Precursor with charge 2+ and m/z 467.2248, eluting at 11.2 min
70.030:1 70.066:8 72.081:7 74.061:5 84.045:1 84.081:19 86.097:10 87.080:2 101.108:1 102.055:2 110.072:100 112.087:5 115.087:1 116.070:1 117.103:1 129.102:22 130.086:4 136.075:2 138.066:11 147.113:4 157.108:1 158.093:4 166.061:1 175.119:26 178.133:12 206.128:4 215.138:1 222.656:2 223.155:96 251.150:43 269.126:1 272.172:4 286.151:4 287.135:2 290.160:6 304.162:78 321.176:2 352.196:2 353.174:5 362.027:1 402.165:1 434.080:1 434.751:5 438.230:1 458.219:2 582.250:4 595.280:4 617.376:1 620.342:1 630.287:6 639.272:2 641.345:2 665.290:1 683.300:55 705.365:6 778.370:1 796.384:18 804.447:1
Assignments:
175.119: y1 +R
304.162: y2 +E
582.250: y4 +YD
683.300: y5 +T
796.384: y6 +I
251.150: b2 +HI
352.196: b3 +T
630.287: b5 +YD
157.108: y1-H2O
158.093: y1-NH3
286.151: y2-H2O
287.135: y2-NH3
402.165: y3-NH3
665.290: y5-H2O
778.370: y6-H2O
223.155: a2
458.219: prec-H2O 2+
215.138: int(IT)
74.061: immonium T
84.045: immonium E-H2O
86.097: immonium L/I
102.055: immonium E
110.072: immonium H
112.087: immonium R-NH3
136.075: immonium Y
ID: HITYDER
Assignment confidence: 99%
Theoretical neutral mass: 932.4352 Da; Precursor error: -0.2 ppm; Share of listed intensity explained: 76%; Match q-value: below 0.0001; Species: Frankia alni; Neutral mass: 932.435 Da; Stretches of unproven order: Y4-D5

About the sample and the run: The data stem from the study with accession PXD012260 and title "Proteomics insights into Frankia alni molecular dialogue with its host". The sample was obtained from Frankia alni ACN14a. Experimental condition: strain: ACN14a. The proteins were cleaved with trypsin. Instrument: Q Exactive.